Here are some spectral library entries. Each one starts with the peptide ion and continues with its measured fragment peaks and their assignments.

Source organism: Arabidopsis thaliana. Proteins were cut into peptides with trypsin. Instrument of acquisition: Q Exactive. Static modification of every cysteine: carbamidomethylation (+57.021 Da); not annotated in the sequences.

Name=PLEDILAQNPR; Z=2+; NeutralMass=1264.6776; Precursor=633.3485
#Product m/z;I;Ion
340.192;16;b3
455.205;24;b4
514.270;18;y4
554.029;10;
585.316;31;y5
698.393;56;y6
811.483;18;y7
926.510;24;y8
1047.089;14;
1055.548;100;y9
1123.251;15;
1168.625;18;y10
$$$$
Match probability: 99%

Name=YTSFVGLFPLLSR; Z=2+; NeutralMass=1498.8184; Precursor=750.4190
#Product m/z;I;Ion
334.134;11;
471.228;3;
481.210;6;b4-H2O
568.337;2;
570.289;2;
585.378;18;y5
732.441;22;y6
845.525;11;y7
902.546;100;y8
1001.615;40;y9
1148.685;13;y10
1235.713;39;y11
$$$$
Match probability: 99%

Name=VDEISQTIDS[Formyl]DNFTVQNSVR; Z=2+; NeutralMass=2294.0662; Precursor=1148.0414
#Product m/z;I;Ion
361.219;4;y3
401.169;11;
429.223;3;
457.233;4;b4
475.261;8;y4
514.252;2;
603.323;18;y5
702.394;10;y6
755.356;6;b7-H2O
773.372;3;b7
803.438;13;y7
868.439;2;b8-H2O
950.505;8;y8
1037.545;6;
1064.555;19;y9
1152.565;2;
1179.580;6;y10
1239.596;12;
1276.586;4;y11-H2O
1294.605;28;y11
1354.625;22;
1363.620;5;
1392.604;6;y12-NH3
1409.631;100;y12
1467.709;15;
1505.692;3;y13-NH3
1522.717;59;y13
1568.751;21;
1577.747;5;
1606.756;10;y14-NH3
1623.763;75;y14
1679.778;5;
1696.822;5;
1733.797;16;y15-H2O
1751.834;20;y15
1765.808;5;
1783.843;37;
1803.813;6;b16-NH3
1820.826;19;b16
1838.851;74;y16
$$$$
Match probability: 90%